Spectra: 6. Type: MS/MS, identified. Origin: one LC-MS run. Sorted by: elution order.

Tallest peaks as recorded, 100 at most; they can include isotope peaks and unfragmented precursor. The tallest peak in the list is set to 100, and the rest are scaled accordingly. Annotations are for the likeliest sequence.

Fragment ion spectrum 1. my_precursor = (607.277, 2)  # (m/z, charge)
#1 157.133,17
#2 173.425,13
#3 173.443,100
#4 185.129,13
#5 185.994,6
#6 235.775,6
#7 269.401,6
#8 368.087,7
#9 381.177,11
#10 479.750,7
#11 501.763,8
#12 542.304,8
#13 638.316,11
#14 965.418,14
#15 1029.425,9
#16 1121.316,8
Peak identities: 381.18 y3, 638.32 y6, 1029.43 y9, 185.13 b2, 965.42 y9-CH4SO, 157.13 a2
Ranked matches:
* IADEM(ox)SGIM(ox)SK 0.90
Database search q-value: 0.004
Precursor neutral mass: 1212.539 Da

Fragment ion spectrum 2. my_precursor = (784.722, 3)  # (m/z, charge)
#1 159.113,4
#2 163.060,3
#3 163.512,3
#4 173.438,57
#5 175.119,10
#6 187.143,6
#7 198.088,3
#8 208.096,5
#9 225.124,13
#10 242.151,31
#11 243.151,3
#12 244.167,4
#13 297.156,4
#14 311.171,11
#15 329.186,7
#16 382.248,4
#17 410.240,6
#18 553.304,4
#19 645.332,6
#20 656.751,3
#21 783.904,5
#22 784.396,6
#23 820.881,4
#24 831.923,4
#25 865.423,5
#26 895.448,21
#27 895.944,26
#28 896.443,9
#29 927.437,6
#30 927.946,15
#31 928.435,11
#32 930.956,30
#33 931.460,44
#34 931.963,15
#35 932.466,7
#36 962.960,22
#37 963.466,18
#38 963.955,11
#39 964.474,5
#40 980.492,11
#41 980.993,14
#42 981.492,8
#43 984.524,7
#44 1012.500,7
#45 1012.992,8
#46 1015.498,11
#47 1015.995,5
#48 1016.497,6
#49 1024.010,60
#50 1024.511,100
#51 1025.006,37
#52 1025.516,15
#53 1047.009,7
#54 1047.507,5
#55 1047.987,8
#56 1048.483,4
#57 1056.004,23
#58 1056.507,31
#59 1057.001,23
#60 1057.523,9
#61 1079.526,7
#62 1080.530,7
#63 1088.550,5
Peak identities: 175.12 y1, 927.44 y15 2+, 962.96 y16 2+, 1012.50 y17 2+, 1056.00 y18 2+, 242.15 b2, 329.19 b3, 895.45 b16 2+, 984.52 y8-CH4SO, 930.96 y16-CH4SO 2+, 980.49 y17-CH4SO 2+, 1024.01 y18-CH4SO 2+, 1047.01 y18-H2O 2+, 225.12 b2-NH3, 311.17 b3-H2O, 410.24 b4-H2O, 243.15 b2 iso1, 895.94 b16 2+ iso1, 896.44 b16 2+ iso2, 931.46 y16-CH4SO 2+ iso1, 931.96 y16-CH4SO 2+ iso2, 932.47 y16-CH4SO 2+ iso3, 963.47 y16 2+ iso1, 980.99 y17-CH4SO 2+ iso1, 981.49 y17-CH4SO 2+ iso2, 1024.51 y18-CH4SO 2+ iso1, 1025.01 y18-CH4SO 2+ iso2, 1025.52 y18-CH4SO 2+ iso3, 1047.51 y18-H2O 2+ iso1, 1056.51 y18 2+ iso1, 1057.00 y18 2+ iso2
Ranked matches:
* LQSVAGAYWRGDENNKM(ox)LQR 0.90
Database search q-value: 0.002
Precursor neutral mass: 2351.144 Da

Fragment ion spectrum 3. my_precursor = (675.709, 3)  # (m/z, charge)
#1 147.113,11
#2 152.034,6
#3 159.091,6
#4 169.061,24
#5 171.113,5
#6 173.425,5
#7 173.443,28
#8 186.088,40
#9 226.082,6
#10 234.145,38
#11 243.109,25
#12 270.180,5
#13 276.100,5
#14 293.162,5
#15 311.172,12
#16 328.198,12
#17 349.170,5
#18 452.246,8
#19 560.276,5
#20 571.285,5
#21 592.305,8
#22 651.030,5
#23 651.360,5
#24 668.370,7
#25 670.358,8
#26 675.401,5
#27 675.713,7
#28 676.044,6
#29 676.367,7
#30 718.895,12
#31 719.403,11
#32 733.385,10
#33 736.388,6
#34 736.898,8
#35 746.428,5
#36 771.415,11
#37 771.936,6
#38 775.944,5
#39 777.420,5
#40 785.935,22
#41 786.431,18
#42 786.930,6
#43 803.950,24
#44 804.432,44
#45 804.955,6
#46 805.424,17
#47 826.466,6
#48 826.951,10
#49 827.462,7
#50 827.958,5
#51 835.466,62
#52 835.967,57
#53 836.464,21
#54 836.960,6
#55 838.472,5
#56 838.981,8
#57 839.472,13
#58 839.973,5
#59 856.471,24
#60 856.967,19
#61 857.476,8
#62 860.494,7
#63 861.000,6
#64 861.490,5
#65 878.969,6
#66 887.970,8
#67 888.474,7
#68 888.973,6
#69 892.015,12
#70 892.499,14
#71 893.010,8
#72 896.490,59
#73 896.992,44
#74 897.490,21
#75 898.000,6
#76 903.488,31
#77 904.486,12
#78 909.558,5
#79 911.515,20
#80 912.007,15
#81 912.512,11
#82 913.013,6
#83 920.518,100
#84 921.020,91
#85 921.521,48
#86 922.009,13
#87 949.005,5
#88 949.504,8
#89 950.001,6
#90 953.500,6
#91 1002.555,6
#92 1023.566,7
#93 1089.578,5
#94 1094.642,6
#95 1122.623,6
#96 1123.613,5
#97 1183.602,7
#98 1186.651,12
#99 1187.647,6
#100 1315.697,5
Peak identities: 147.11 y1, 234.15 y2, 349.17 y3, 733.39 y6, 804.43 y7, 903.49 y8, 452.25 y8 2+, 1002.56 y9, 1089.58 y10, 1186.65 y11, 1315.70 y12, 736.39 y13 2+, 785.94 y14 2+, 835.47 y15 2+, 892.02 y16 2+, 920.52 y17 2+, 186.09 b2, 243.11 b3, 839.47 b8, 1023.57 b10, 1122.62 b11, 838.98 b16 2+, 896.49 b17 2+, 777.42 y14-NH3 2+, 826.47 y15-H2O 2+, 826.95 y15-NH3 2+, 911.52 y17-H2O 2+, 169.06 b2-NH3, 226.08 b3-NH3, 887.97 b17-NH3 2+, 171.11 int(GI), 270.18 int(GIV), 786.43 y14 2+ iso1, 786.93 y14 2+ iso2, 835.97 y15 2+ iso1, 836.46 y15 2+ iso2, 836.96 y15 2+ iso3, 888.47 b17-NH3 2+ iso1, 888.97 b17-NH3 2+ iso2, 896.99 b17 2+ iso1, 897.49 b17 2+ iso2, 898.00 b17 2+ iso3, 904.49 y8 iso1, 921.02 y17 2+ iso1, 921.52 y17 2+ iso2, 1187.65 y11 iso1
Ranked matches:
* GQGIVVREPSVVAIRDDSK 0.99
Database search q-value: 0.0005
Precursor neutral mass: 2024.105 Da

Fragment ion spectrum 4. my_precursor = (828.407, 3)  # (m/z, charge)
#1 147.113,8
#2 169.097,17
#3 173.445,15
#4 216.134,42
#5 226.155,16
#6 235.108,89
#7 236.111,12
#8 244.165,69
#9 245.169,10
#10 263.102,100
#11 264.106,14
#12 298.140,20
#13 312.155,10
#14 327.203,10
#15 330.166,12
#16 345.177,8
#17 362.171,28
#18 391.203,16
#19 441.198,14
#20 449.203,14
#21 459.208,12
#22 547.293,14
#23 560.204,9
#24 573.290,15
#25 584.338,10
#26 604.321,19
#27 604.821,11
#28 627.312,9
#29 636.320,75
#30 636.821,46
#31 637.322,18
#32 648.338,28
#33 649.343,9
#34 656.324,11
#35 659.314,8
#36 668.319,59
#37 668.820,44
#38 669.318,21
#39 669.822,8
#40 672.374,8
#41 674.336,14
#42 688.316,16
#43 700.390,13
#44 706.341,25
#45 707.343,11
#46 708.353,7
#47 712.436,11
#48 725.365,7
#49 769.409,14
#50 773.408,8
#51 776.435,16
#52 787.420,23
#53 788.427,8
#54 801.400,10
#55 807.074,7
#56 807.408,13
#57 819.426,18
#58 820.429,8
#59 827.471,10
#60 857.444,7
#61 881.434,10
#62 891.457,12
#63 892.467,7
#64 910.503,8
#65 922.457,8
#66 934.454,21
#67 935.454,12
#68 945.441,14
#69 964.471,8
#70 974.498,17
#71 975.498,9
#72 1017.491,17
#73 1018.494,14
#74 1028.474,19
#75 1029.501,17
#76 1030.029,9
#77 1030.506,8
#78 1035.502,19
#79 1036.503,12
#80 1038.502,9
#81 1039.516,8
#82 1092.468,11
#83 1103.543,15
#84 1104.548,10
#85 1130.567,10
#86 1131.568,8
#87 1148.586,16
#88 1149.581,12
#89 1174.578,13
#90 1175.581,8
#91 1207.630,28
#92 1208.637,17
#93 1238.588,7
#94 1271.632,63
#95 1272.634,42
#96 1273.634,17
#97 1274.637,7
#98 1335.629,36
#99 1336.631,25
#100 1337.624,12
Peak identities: 147.11 y1, 244.17 y2, 391.20 y3, 547.29 y5, 648.34 y6, 776.44 y7, 891.46 y8, 1038.50 y9, 1238.59 y11, 1335.63 y12, 668.32 y12 2+, 263.10 b2, 362.17 b3, 449.20 b4, 706.34 b6, 819.43 b7, 934.45 b8, 1035.50 b9, 1148.59 b10, 226.16 y2-H2O, 327.20 y3-CH4SO, 584.34 y6-CH4SO, 712.44 y7-CH4SO, 974.50 y9-CH4SO, 1103.54 y10-CH4SO, 1174.58 y11-CH4SO, 1271.63 y12-CH4SO, 636.32 y12-CH4SO 2+, 659.31 y12-H2O 2+, 945.44 y17-NH3 2+, 1017.49 b9-H2O, 1130.57 b10-H2O, 235.11 a2, 807.07 precursor-CH4SO 3+, 169.10 int(PA), 216.13 int(SK), 298.14 int(PAE), 312.16 int(LDT-H2O), 330.17 int(LDT), 345.18 int(SKE), 459.21 int(ELDT), 560.20 int(PAEM(ox)D), 236.11 a2 iso1, 245.17 y2 iso1, 264.11 b2 iso1, 636.82 y12-CH4SO 2+ iso1, 637.32 y12-CH4SO 2+ iso2, 649.34 y6 iso1, 668.82 y12 2+ iso1, 669.32 y12 2+ iso2, 669.82 y12 2+ iso3, 707.34 b6 iso1, 708.35 b6 iso2, 807.41 precursor-CH4SO 3+ iso1, 820.43 b7 iso1, 892.47 y8 iso1, 935.45 b8 iso1, 975.50 y9-CH4SO iso1, 1018.49 b9-H2O iso1, 1036.50 b9 iso1, 1104.55 y10-CH4SO iso1, 1131.57 b10-H2O iso1, 1149.58 b10 iso1, 1175.58 y11-CH4SO iso1, 1272.63 y12-CH4SO iso1, 1273.63 y12-CH4SO iso2, 1274.64 y12-CH4SO iso3, 1336.63 y12 iso1, 1337.62 y12 iso2
Ranked matches:
* DFVSKELDTLPAEM(ox)DKTGVM(ox)PK 0.99
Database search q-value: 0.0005
Precursor neutral mass: 2482.199 Da

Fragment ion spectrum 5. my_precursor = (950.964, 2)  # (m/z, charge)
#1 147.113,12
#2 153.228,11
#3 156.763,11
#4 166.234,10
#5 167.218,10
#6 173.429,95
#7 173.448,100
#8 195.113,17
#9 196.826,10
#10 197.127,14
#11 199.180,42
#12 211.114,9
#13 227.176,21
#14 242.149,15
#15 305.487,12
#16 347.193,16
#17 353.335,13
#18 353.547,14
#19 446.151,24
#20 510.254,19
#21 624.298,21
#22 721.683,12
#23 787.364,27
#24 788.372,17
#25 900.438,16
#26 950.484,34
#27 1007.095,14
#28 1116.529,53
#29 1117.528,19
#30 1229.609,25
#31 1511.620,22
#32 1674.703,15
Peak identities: 147.11 y1, 347.19 y3, 510.25 y4, 624.30 y5, 787.36 y6, 900.44 y7, 1116.53 y9, 1229.61 y10, 227.18 b2, 199.18 a2, 446.15 int(SDNE), 788.37 y6 iso1, 1117.53 y9 iso1
Ranked matches:
* ILSDNEISEIYNYAEK 0.99
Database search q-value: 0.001
Precursor neutral mass: 1899.913 Da

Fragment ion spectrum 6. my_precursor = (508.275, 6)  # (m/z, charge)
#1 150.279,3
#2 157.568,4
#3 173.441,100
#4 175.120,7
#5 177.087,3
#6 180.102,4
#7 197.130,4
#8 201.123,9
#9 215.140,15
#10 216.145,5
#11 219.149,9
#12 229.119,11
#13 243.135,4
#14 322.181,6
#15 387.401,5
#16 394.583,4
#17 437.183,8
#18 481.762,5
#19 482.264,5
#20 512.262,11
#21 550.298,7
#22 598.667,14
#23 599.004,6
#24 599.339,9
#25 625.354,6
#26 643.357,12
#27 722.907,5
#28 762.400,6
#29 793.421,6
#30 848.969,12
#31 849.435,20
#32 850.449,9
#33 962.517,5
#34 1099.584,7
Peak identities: 175.12 y1, 512.26 y4, 625.35 y5, 762.40 y6, 849.44 y7, 962.52 y8, 481.76 y8 2+, 1099.58 y9, 550.30 y9 2+, 848.97 y15 2+, 598.67 y16 3+, 197.13 b2-CH4SO, 482.26 y8 2+ iso1, 599.00 y16 3+ iso1, 599.34 y16 3+ iso2
Ranked matches:
* IM(ox)NFGAFVEILPGKEGLLHISHIAHER 0.90
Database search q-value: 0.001
Precursor neutral mass: 3043.606 Da

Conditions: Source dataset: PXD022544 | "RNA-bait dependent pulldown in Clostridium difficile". In terms of species, the sample is from Clostridioides difficile 630. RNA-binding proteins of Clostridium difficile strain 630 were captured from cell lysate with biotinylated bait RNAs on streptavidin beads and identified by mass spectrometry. The sample: strain: 630; material: cell lysate; extract: RNA-bait pull-down eluate (streptavidin beads). The peptides result from digestion with trypsin. Recorded with HCD fragmentation (instrument: Orbitrap Fusion).